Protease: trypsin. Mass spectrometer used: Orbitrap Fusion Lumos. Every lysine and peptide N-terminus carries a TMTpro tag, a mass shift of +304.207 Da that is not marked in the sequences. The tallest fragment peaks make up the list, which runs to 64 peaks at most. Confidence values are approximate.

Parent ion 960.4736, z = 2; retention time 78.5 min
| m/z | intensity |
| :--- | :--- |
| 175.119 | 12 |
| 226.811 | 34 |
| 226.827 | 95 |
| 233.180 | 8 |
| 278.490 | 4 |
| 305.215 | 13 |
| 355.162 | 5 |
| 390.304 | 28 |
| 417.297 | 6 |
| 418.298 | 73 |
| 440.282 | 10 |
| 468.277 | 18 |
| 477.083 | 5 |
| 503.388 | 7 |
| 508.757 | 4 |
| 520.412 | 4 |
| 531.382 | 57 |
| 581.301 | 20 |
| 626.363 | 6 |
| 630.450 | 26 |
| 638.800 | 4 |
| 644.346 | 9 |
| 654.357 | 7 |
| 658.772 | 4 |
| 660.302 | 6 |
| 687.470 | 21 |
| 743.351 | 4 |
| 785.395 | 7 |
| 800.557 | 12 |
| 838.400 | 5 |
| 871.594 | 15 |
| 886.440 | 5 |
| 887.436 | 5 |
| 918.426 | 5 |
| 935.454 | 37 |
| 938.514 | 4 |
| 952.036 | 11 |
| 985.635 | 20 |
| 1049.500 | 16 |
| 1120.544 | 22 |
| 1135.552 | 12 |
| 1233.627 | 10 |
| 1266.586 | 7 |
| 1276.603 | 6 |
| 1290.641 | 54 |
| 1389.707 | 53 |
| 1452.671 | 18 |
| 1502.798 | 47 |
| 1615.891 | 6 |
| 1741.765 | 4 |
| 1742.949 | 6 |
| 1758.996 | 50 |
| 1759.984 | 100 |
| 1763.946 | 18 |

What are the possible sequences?
YWMTFNEINNQR
Match confidence: almost certain

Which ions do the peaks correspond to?
175.119 -> y1, 644.346 -> y5, 887.436 -> y7, 1135.552 -> y9, 1266.586 -> y10, 1452.671 -> y11, 468.277 -> b1, 654.357 -> b2, 785.395 -> b3, 886.440 -> b4, 1276.603 -> b7, 508.757 -> y8-H2O²⁺, 440.282 -> a1, 626.363 -> a2, 305.215 -> cleaved tag
Likely interfering peptide: LIVGLANPGAEYAATR (2+, m/z 960.55): 531.382 -> b2, 581.301 -> y5, 630.450 -> b3, 687.470 -> b4, 800.557 -> b5, 838.400 -> y8, 871.594 -> b6, 935.454 -> y9, 985.635 -> b7, 1049.500 -> y10, 1120.544 -> y11, 1233.627 -> y12, 1290.641 -> y13, 1389.707 -> y14, 1502.798 -> y15